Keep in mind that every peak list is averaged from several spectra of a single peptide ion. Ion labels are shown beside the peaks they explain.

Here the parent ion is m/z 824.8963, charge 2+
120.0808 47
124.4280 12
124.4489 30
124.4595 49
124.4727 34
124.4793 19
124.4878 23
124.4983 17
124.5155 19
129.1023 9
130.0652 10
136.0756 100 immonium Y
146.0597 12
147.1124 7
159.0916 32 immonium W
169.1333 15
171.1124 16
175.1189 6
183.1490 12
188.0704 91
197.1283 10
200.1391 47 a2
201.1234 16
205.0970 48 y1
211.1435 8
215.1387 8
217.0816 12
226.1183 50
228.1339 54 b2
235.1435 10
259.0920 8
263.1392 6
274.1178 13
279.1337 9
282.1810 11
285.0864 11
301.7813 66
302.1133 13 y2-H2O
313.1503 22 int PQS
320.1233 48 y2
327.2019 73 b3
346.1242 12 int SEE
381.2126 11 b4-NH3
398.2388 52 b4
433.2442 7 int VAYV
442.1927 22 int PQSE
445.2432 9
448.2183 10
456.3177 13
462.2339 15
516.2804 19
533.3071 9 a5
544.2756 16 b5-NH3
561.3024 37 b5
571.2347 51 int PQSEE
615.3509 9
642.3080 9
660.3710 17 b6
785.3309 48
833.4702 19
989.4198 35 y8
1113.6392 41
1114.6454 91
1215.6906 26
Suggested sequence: NLVAYVPQSEEVDW - 99%
Mods: none; Elemental formula: C75H109N17O25; Matched intensity: 42%

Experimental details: Organism: Escherichia coli. Dissociation method: HCD.